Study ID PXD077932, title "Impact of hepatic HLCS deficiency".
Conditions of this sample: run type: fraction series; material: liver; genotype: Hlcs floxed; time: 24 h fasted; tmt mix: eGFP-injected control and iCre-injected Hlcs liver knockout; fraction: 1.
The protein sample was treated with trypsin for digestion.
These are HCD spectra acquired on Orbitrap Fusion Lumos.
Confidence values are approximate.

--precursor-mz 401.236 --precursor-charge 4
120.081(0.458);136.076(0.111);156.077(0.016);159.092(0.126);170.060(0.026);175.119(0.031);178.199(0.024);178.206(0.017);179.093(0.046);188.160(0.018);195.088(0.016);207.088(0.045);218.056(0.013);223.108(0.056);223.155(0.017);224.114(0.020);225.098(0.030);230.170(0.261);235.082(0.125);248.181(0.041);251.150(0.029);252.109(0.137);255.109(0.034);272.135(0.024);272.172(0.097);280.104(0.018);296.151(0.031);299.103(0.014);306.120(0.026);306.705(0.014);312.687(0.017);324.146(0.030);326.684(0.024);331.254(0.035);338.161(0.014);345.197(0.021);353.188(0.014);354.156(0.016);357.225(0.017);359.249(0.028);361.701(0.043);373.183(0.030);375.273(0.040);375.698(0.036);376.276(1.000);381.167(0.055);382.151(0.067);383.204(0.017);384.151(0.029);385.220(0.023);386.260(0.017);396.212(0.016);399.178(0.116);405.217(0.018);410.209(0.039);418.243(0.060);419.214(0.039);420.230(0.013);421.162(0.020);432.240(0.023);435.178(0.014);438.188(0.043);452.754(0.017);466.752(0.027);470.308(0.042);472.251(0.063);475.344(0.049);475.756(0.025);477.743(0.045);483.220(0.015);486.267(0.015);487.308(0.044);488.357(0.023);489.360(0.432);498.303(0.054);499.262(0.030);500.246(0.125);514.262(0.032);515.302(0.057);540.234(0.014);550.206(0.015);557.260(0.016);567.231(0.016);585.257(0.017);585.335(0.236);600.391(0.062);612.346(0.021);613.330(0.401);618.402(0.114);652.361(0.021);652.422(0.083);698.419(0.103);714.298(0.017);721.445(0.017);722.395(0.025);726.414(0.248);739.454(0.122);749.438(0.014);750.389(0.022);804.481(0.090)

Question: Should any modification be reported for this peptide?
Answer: Yes. Modification(s): a TMT 6/10/11-plex tag on K11.

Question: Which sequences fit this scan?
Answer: IDREVLHSYLK(tmt) [99%]

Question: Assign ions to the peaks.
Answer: 376.276: y1; 489.360: y2; 652.422: y3; 739.454: y4; 385.220: b3; 514.262: b4; 613.330: b5; 726.414: b6; 432.240: b7^2+; 475.756: b8^2+; 359.249: y1-NH3; 721.445: y4-H2O; 466.752: b8-H2O^2+; 357.225: a3; 486.267: a4; 585.335: a5; 698.419: a6; 498.303: REVL internal; 500.246: DREV internal; 136.076: imm Y; 230.170: cleaved tag

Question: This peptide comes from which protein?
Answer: Mitochondrial-processing peptidase subunit alpha (Pmpca, Q9DC61), residues 232 to 242.

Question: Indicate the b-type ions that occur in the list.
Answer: b3, b4, b5, b6, b7 and b8.

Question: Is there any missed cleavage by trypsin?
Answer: Missed sites: 1, after R3.